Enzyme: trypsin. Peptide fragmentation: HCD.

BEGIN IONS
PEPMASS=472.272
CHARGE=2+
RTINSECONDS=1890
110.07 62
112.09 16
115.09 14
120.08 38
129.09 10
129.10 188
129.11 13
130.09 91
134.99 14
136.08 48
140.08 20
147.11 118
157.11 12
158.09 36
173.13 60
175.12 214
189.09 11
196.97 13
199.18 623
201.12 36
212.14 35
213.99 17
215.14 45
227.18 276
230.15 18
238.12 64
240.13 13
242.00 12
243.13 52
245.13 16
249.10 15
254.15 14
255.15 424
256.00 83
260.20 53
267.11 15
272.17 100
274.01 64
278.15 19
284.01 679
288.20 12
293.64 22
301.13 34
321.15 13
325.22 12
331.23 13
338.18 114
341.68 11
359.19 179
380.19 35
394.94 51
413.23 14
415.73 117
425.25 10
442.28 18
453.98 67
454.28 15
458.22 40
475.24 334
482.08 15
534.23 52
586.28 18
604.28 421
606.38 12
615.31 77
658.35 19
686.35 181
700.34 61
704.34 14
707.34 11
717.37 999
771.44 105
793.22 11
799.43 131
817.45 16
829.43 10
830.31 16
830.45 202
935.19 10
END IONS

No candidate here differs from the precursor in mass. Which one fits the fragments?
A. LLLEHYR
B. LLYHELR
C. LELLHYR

Final answer: A, LLLEHYR. Series b and y, matched ions: 9 for A, 7 for B and 6 for C.

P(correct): 0.99
Matched peaks: y5 (717.37), a2 (199.18), y4 (604.28), y3 (475.24), b2 (227.18), y1 (175.12), y6 (830.45), y5++ (359.19), y6++ (415.73), y2 (338.18), imm H (110.07), y5-NH3 (700.34), LE internal (243.13), imm Y (136.08), LE-CO internal (215.14), y3-NH3 (458.22), y1-NH3 (158.09), LEH internal (380.19), HY internal (301.13), y4-H2O++ (293.64), y4-H2O (586.28), imm R-NH3 (112.09), EH internal (267.11), EH-H2O internal (249.10), y2-NH3 (321.15), imm R (129.11), y1-H2O (157.11)